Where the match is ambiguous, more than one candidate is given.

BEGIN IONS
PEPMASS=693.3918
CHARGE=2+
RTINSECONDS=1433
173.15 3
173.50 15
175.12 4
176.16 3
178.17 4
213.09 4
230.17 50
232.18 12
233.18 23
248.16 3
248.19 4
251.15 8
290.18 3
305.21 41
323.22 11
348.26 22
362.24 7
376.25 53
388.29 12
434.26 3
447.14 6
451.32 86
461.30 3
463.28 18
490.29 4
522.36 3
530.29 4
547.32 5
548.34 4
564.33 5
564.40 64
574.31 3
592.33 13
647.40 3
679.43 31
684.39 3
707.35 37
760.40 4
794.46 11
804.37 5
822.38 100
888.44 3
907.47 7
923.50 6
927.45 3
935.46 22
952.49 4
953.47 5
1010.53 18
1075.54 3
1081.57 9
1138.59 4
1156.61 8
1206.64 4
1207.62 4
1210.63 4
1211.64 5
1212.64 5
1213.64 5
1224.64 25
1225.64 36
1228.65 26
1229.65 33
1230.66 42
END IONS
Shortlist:
1. (tmtpro)-ASEDDIK(tmtpro) (confident, 99%)
Monoisotopic mass: 1384.7695 Da | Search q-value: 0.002 | Source protein: Cyclic AMP-dependent transcription factor ATF-2 (Atf2, Q00969) | Protein's organism: Rattus norvegicus | Order taken from the database: none
Peak annotations:
| m/z | ion |
|---|---|
| 305.21 | tag ion |
| 348.26 | a1 |
| 376.25 | b1 |
| 447.14 | int. SEDD |
| 451.32 | y1 |
| 463.28 | b2 |
| 564.33 | a3 |
| 564.40 | y2 |
| 574.31 | b3-H2O |
| 592.33 | b3 |
| 679.43 | y3 |
| 684.39 | parent-H2O²⁺ |
| 707.35 | b4 |
| 794.46 | y4 |
| 804.37 | b5-H2O |
| 822.38 | b5 |
| 907.47 | a6 |
| 923.50 | y5 |
| 935.46 | b6 |
| 1010.53 | y6 |

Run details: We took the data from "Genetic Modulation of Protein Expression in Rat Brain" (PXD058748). The specimen is from Rattus norvegicus. Experimental condition: material: whole brain. Proteins were subjected to digestion with trypsin. Acquisition: HCD on Orbitrap Fusion.